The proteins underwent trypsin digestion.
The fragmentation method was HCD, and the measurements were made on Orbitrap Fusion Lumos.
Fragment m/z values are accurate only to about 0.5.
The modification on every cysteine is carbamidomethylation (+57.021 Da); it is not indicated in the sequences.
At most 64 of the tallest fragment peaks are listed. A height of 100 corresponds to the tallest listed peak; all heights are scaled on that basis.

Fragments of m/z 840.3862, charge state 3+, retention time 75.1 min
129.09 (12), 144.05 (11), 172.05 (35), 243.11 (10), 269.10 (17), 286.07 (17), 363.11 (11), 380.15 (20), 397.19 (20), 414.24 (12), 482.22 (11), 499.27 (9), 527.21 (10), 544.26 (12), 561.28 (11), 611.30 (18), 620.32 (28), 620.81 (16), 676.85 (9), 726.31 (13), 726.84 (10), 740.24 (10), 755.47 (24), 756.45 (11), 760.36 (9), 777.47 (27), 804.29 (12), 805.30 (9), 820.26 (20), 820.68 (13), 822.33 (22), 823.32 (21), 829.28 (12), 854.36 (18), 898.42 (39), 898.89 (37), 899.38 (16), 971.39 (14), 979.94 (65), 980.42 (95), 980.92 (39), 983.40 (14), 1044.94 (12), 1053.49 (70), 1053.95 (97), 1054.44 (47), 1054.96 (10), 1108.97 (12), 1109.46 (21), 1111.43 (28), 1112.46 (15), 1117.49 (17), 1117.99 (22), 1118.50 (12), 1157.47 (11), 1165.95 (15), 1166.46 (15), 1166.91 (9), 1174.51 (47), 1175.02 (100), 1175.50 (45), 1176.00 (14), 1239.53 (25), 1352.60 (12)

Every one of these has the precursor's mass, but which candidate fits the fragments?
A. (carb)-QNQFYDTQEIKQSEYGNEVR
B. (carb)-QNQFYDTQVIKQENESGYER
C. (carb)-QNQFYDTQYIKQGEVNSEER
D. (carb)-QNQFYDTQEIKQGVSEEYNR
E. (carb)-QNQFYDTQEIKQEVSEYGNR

(carb)-QNQFYDTQVIKQENESGYER, option B. How many b and y ions does each candidate match? 10 for A, 20 for B, 13 for C, 10 for D and 11 for E.

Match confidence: 90%
Matched peaks: y19++ (1175.02), y17++ (1053.95), y16++ (980.42), y15++ (898.42), b1+ (172.05), y10++ (620.32), y9+ (1111.43), y10+ (1239.53), y18++ (1117.99), b6-NH3+ (822.33), b3-NH3+ (397.19), y5+ (611.30), y7+ (854.36), b2+ (286.07), b2-NH3+ (269.10), y9+ isotope (1112.46), y8+ (983.40), y12++ (726.31), b3+ (414.24), b4-NH3+ (544.26), y11+ (1352.60), a1+ (144.05), b4+ (561.28), y6+ (740.24), y11++ (676.85)